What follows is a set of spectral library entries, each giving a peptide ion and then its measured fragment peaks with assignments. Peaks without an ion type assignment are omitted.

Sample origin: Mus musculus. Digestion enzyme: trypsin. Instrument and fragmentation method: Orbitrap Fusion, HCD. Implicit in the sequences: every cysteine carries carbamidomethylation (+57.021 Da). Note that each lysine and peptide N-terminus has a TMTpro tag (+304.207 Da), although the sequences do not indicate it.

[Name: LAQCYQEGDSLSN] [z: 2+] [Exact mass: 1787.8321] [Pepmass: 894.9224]
peak_mz   intensity assignment
101.071   22        immonium Q
136.076   100       immonium Y
203.066   19        y2-NH3+
220.093   29        y2+
305.216   30        whole tag
390.305   22        a1+
418.301   53        b1+
489.337   47        b2+
589.399   23        a3+
617.397   51        b3+
777.426   72        b4+
940.489   38        b5+
1068.547  34        b6+
END
Probability correct: 0.99

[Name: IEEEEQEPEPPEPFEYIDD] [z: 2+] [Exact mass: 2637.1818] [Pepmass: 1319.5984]
peak_mz   intensity assignment
305.215   21        whole tag
324.156   79        internal-PEP
374.172   65        internal-EPF
390.305   14        a1+
418.299   37        b1+
537.236   53        internal-PFEY
547.343   29        b2+
676.386   33        b3+
697.319   34        internal-PPEPFE
805.427   39        b4+
898.381   21        y7+
934.469   55        b5+
1062.529  74        b6+
1191.574  100       b7+
1221.536  82        y10+
1222.537  84        y10+ isotope
1389.676  22        a9+
1417.663  45        b9+
END
Probability correct: 0.99

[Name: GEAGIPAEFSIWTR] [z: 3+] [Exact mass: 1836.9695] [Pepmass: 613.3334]
peak_mz   intensity assignment
120.081   8         immonium F
175.119   23        y1+
276.168   7         y2+
282.182   5         internal-IPA
298.141   21        internal-PAE
462.248   11        y3+
491.281   14        b2+
562.318   17        b3+
575.330   6         y4+
619.340   100       b4+
662.364   20        y5+
704.429   27        a5+
732.424   41        b5+
809.433   30        y6+
938.477   40        y7+
1009.513  44        y8+
1106.566  65        y9+
END
Probability correct: 0.99

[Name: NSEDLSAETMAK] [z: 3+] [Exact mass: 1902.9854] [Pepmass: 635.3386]
peak_mz   intensity assignment
102.055   10        immonium E
305.216   20        whole tag
451.322   100       y1+
522.360   67        y2+
653.398   16        y3+
737.417   8         y4-NH3+
750.361   66        b4+
754.450   15        y4+
863.443   24        b5+
932.470   18        b6-H2O+
950.477   20        b6+
END
Probability correct: 0.99